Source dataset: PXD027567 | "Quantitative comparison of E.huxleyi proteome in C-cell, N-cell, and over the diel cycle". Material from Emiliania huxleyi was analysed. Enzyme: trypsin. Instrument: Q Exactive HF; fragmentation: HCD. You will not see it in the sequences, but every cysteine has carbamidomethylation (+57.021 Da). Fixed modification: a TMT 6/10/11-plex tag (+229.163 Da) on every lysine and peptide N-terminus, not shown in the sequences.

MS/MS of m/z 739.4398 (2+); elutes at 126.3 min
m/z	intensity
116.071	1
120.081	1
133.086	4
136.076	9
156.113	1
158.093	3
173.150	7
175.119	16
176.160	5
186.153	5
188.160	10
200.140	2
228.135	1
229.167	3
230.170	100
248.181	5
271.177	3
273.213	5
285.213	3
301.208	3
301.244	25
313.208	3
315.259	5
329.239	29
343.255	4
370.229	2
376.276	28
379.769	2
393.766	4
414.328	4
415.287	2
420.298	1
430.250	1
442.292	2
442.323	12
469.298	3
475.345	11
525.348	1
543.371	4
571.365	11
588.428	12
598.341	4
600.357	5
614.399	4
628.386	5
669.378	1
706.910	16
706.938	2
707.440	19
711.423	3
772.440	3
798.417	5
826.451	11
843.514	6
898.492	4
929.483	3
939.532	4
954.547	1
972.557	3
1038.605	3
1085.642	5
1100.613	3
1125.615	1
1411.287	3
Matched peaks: 376.276 -> y1, 475.345 -> y2, 588.428 -> y3, 329.239 -> b1, 442.323 -> b2, 571.365 -> b3, 628.386 -> b4, 843.514 -> y6-CH4SO, 972.557 -> y7-CH4SO, 1085.642 -> y8-CH4SO, 711.423 -> b5-CH4SO, 826.451 -> b6-CH4SO, 939.532 -> b7-CH4SO, 1038.605 -> b8-CH4SO, 301.244 -> a1, 414.328 -> a2, 543.371 -> a3, 707.440 -> precursor-CH4SO²⁺, 230.170 -> intact tag
Peptide call: VLEGM(ox)DIVK (moderate, 65%) / VIEGM(ox)DIVK (very weak, 30%)